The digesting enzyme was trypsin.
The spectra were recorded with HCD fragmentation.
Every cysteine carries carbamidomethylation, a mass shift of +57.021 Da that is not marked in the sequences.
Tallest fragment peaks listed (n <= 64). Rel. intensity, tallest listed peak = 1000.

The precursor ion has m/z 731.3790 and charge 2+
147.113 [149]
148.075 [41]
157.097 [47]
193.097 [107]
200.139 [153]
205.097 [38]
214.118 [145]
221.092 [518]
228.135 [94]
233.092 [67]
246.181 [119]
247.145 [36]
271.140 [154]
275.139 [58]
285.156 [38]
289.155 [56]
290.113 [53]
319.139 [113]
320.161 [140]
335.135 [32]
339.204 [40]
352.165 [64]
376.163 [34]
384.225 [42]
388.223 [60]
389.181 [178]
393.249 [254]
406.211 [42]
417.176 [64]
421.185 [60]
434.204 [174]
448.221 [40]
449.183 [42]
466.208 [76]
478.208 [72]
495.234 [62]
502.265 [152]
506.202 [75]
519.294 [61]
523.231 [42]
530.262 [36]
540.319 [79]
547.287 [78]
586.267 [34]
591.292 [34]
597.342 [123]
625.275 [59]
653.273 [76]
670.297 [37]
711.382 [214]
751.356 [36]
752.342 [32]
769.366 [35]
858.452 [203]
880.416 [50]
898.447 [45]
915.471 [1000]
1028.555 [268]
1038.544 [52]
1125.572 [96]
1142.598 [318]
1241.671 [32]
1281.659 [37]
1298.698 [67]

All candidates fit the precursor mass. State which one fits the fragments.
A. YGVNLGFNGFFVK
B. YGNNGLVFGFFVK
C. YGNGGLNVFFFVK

The peptide is YGVNLGFNGFFVK (A).

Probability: 99%
Fragment matches: 147.113 -> y1; 157.097 -> internal GV; 193.097 -> a2; 200.139 -> internal NL-CO; 205.097 -> internal GF; 214.118 -> internal VN; 221.092 -> b2; 228.135 -> internal NL; 246.181 -> y2; 247.145 -> internal FV; 271.140 -> internal GVN; 285.156 -> internal NLG; 319.139 -> internal GFN; 320.161 -> b3; 352.165 -> internal GFF; 376.163 -> internal GFNG; 384.225 -> internal GVNL; 393.249 -> y3; 406.211 -> a4; 417.176 -> b4-NH3; 434.204 -> b4; 466.208 -> internal FNGF; 519.294 -> a5; 530.262 -> b5-NH3; 540.319 -> y4; 547.287 -> b5; 597.342 -> y5; 711.382 -> y6; 858.452 -> y7; 898.447 -> y8-NH3; 915.471 -> y8; 1028.555 -> y9; 1125.572 -> y10-NH3; 1142.598 -> y10; 1241.671 -> y11; 1281.659 -> y12-NH3; 1298.698 -> y12